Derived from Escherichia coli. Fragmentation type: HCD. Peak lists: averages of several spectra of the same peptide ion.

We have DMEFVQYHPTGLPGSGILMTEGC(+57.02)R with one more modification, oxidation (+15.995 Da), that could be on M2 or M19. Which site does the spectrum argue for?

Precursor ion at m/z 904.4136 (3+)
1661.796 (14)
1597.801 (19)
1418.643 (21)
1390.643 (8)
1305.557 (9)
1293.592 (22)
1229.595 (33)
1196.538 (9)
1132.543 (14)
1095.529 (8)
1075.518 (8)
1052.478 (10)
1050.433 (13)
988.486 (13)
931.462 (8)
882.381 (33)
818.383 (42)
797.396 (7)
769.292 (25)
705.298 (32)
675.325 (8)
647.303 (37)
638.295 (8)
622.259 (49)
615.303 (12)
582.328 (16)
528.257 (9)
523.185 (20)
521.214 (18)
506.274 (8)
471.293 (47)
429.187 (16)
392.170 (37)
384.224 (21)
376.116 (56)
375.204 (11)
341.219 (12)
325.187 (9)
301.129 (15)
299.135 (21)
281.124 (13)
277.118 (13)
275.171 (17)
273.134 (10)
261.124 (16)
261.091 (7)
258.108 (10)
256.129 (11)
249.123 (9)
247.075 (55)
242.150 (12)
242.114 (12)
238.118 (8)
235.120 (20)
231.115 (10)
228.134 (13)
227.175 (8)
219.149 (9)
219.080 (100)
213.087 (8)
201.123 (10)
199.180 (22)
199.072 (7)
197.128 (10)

Localization to M19 is in line with b2+ at 247.075, b3+ at 376.116 and y12++ at 647.303; localization to M2 is not. Result: site M19, DMEFVQYHPTGLPGSGILM(+15.99)TEGC(+57.02)R.

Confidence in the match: 0.99
Annotated peaks: {"a2+": 219.080, "b3+": 376.116, "b2+": 247.075, "b5+": 622.259, "y7-CH4SO+": 818.383, "y3+": 392.170, "y12++": 647.303, "y7+": 882.381, "y12-CH4SO+": 1229.595, "y6-CH4SO+": 705.298, "y6+": 769.292, "y12+": 1293.592, "internal IL-CO": 199.180, "internal PGSG": 299.135, "b12+": 1418.643, "b4+": 523.185, "internal HP": 235.120, "y16-CH4SO+": 1597.801, "y4+": 521.214, "internal LM(+15.99)": 261.124, "internal QYH": 429.187, "internal YH": 301.129, "y11-CH4SO+": 1132.543, "y16+": 1661.796, "internal VQ": 228.134, "b8+": 1050.433, "y9-CH4SO+": 988.486, "internal EF": 277.118, "internal PGS": 242.114, "y12-CH4SO++": 615.303, "internal FVQ": 375.204, "internal PTG": 256.129, "y9+": 1052.478, "internal YH-CO": 273.134, "internal GLPG": 325.187, "internal VQYH": 528.257, "internal EF-CO": 249.123, "b11+": 1305.557, "y11+": 1196.538, "internal IL": 227.175, "y12-H2O++": 638.295, "a12+": 1390.643, "internal PTG-H2O": 238.118, "y8-CH4SO+": 931.462, "y10-CH4SO+": 1075.518, "internal ME": 261.091}